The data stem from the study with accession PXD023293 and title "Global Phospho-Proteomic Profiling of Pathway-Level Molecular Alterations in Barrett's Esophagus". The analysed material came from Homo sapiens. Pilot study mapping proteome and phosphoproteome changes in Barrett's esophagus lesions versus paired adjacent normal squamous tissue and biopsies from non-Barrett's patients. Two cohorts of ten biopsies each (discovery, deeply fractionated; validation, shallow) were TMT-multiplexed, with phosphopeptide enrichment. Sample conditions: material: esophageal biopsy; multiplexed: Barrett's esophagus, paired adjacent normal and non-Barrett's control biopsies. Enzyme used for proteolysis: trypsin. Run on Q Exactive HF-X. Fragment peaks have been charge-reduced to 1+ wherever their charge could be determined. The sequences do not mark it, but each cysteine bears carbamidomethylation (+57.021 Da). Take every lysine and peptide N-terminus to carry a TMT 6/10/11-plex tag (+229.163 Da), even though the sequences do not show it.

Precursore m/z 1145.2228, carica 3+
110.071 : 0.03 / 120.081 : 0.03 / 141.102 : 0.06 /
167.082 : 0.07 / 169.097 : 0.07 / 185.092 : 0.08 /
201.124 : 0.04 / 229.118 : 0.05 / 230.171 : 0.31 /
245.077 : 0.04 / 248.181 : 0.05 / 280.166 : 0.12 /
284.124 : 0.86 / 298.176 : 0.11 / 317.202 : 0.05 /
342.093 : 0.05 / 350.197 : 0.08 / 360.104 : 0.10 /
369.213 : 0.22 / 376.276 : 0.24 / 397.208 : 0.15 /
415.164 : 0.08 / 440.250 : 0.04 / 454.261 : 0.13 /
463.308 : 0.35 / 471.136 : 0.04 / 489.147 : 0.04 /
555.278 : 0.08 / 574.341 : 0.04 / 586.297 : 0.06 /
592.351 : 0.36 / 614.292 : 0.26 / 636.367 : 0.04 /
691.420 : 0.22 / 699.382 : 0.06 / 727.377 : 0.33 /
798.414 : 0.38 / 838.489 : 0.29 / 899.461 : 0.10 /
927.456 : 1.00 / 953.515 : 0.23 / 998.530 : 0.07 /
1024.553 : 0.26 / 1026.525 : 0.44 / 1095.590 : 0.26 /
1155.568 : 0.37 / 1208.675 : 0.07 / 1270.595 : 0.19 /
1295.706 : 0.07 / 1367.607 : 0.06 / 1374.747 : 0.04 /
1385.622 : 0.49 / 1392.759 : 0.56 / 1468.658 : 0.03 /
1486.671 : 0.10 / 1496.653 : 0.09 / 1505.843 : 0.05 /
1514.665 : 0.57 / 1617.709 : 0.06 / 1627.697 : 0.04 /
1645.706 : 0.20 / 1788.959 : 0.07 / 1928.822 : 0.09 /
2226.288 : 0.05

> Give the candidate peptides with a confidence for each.
SHCIAEVEN(deam)DEMPADLPSLAADFVESK
Probability: 0.99

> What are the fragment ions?
immonium H at 110.07 | immonium F at 120.08 | internal-PA-CO at 141.10 | internal-PS-H2O at 167.08 | internal-PA at 169.10 | internal-PS at 185.09 | internal-SL at 201.12 | internal-EV at 229.12 | whole tag at 230.17 | internal-EN(deam) at 245.08 | internal-LPS-H2O at 280.17 | internal-PAD at 284.12 | internal-LPS at 298.18 | b1 at 317.20 | internal-EN(deam)D-H2O at 342.09 | internal-EN(deam)D at 360.10 | internal-PSLA at 369.21 | y1 at 376.28 | internal-PADL at 397.21 | internal-MPAD at 415.16 | internal-PSLAA at 440.25 | b2 at 454.26 | y2 at 463.31 | internal-EN(deam)DE at 489.15 | internal-PSLAAD at 555.28 | y3-H2O at 574.34 | a3 at 586.30 | y3 at 592.35 | b3 at 614.29 | y4 at 691.42 | a4 at 699.38 | b4 at 727.38 | b5 at 798.41 | y5 at 838.49 | a6 at 899.46 | b6 at 927.46 | y6 at 953.52 | a7 at 998.53 | y7 at 1024.55 | b7 at 1026.53 | y8 at 1095.59 | b8 at 1155.57 | y9 at 1208.68 | b9 at 1270.60 | y10 at 1295.71 | b10-H2O at 1367.61 | y11-H2O at 1374.75 | b10 at 1385.62 | y11 at 1392.76 | a11 at 1486.67 | b11-H2O at 1496.65 | y12 at 1505.84 | b11 at 1514.67 | a12 at 1617.71 | b12-H2O at 1627.70 | b12 at 1645.71 | y15 at 1788.96 | b15 at 1928.82